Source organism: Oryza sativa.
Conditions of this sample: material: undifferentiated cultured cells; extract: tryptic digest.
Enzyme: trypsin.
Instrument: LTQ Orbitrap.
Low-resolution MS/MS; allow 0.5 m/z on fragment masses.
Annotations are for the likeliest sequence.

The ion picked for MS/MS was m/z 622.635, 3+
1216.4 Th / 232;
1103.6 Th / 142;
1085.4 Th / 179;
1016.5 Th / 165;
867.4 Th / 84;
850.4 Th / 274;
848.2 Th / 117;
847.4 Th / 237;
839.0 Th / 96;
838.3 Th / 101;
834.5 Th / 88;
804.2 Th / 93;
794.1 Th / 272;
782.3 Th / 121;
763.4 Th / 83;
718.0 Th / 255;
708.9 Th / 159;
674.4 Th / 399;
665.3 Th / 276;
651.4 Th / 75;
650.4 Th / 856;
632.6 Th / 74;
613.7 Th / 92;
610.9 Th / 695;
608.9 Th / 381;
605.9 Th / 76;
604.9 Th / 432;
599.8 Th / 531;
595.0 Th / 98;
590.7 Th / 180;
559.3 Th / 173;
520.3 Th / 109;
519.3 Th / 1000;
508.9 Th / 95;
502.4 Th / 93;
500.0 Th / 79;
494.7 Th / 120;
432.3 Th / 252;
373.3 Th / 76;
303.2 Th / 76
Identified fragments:
y2	303.2
y6-H2O++	373.3
y3	432.3
b9-H2O++	500.0
b9++	508.9
y4	519.3
y4 isotope	520.3
b11-H2O++	599.8
b11++	608.9
y5	650.4
y5 isotope	651.4
y11++ or b12-H2O++	665.3
b12++	674.4
b13-H2O++	708.9
b13++	718.0
y6	763.4
b14++	782.3
y13++	804.2
y14++	847.4
y7	850.4
b9	1016.5
b10	1103.6
b11	1216.4
Interpretation: ATSFMDHLLSIMSEQR [99%]
Formula: C79H128N22O26S2 | Monoisotopic mass: 1864.8812 Da | Backbone bonds with an ion: 8 of 15 | Neutral mass: 1864.883 Da